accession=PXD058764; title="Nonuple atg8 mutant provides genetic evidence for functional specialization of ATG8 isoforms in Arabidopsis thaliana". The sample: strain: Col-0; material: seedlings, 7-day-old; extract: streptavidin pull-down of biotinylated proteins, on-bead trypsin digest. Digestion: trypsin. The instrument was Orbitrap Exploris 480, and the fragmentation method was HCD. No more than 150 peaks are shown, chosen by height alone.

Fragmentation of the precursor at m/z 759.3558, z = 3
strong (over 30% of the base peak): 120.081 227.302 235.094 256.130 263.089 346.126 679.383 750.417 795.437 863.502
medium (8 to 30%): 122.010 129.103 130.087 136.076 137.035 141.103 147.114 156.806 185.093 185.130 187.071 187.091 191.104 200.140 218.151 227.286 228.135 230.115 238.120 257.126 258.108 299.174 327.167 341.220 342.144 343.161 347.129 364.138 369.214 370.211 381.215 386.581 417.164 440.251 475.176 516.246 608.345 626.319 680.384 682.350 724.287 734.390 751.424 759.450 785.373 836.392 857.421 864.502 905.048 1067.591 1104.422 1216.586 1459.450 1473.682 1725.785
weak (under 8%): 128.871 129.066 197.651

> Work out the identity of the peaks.
- 147.114: y1 +K
- 218.151: y2 +A
- 381.215: y3 +Y
- 608.345: y5 +NL
- 679.383: y6 +A
- 750.417: y7 +A
- 863.502: y8 +L
- 1067.591: y10 +GF
- 1216.586: y11 +C[+45.9877]
- 1473.682: y14 +AGE
- 263.089: b2 +C[+45.9877]L
- 364.138: b3 +T
- 129.103: y1-H2O
- 130.087: y1-NH3
- 200.140: y2-H2O
- 346.126: b3-H2O
- 417.164: b4-H2O
- 785.373: b8-H2O
- 122.010: a1
- 235.094: a2
- 129.066: int(AG)
- 185.093: int(PS)
- 185.130: int(AI)
- 187.071: int(GE)
- 228.135: int(NL)
- 238.120: int(APS-H2O)
- 256.130: int(APS)
- 257.126: int(AAN)
- 258.108: int(AGE)
- 299.174: int(ANL)
- 327.167: int(APSA)
- 369.214: int(PSAI)
- 370.211: int(LAAN)
- 440.251: int(PSAIA)
- 120.081: imm. F
- 136.076: imm. Y
- 347.129: b3-H2O isotope
- 680.384: y6 isotope
- 751.424: y7 isotope
- 864.502: y8 isotope

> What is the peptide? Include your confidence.
C[+45.9877]LTAPSAIAGEC[+45.9877]GFLAANLYAK
How sure: 99%

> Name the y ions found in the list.
y1, y2, y3, y5, y6, y7, y8, y10, y11 and y14.

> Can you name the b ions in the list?
b2 and b3.

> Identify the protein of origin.
Coatomer subunit beta-2 (At4g31490, Q9SV20), residues 877 to 898.